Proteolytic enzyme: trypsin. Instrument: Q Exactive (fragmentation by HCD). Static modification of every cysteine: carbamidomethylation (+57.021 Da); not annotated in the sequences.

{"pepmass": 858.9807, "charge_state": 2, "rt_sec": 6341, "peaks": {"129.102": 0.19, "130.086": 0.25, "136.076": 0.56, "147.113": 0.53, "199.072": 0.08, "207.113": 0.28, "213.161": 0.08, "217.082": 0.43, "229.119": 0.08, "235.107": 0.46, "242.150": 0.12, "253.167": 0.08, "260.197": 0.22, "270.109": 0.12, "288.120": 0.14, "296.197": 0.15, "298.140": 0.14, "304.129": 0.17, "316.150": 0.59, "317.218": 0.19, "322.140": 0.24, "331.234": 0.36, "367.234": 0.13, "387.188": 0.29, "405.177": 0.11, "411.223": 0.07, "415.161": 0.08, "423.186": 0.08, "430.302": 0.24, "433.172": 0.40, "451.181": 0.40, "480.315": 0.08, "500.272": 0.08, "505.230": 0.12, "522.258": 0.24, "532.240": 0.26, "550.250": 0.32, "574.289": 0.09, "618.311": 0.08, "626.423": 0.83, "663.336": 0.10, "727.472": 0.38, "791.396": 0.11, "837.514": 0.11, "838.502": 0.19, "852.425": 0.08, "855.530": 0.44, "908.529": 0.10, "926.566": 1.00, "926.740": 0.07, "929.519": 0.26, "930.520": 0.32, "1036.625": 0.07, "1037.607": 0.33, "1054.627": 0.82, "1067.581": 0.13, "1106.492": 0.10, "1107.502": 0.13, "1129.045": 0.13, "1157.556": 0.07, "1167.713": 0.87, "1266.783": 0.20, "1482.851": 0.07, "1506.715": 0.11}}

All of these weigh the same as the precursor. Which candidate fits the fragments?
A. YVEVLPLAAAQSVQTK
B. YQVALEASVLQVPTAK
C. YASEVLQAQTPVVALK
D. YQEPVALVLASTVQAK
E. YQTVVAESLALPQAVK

C, peptide YASEVLQAQTPVVALK.

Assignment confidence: 0.99
Fragment assignments: y1-H2O = 129.102 | y1-NH3 = 130.086 | Y immonium = 136.076 | y1 = 147.113 | int SE-H2O = 199.072 | a2 = 207.113 | int VL = 213.161 | int SE = 217.082 | int EV = 229.119 | b2 = 235.107 | int LQ = 242.150 | y2 = 260.197 | int ASE-H2O = 270.109 | int ASE = 288.120 | int PVV = 296.197 | int SEV-H2O = 298.140 | b3-H2O = 304.129 | int SEV = 316.150 | b3 = 322.140 | y3 = 331.234 | int PVVA = 367.234 | int ASEV = 387.188 | a4 = 423.186 | y4 = 430.302 | b4-H2O = 433.172 | b4 = 451.181 | int PVVAL = 480.315 | a5 = 522.258 | b5-H2O = 532.240 | b5 = 550.250 | y6 = 626.423 | b6 = 663.336 | y7 = 727.472 | b7 = 791.396 | y8-H2O = 837.514 | y8-NH3 = 838.502 | y8 = 855.530 | y9 = 926.566 | y10-NH3 = 1037.607 | y10 = 1054.627 | y11 = 1167.713 | y12 = 1266.783 | y14 = 1482.851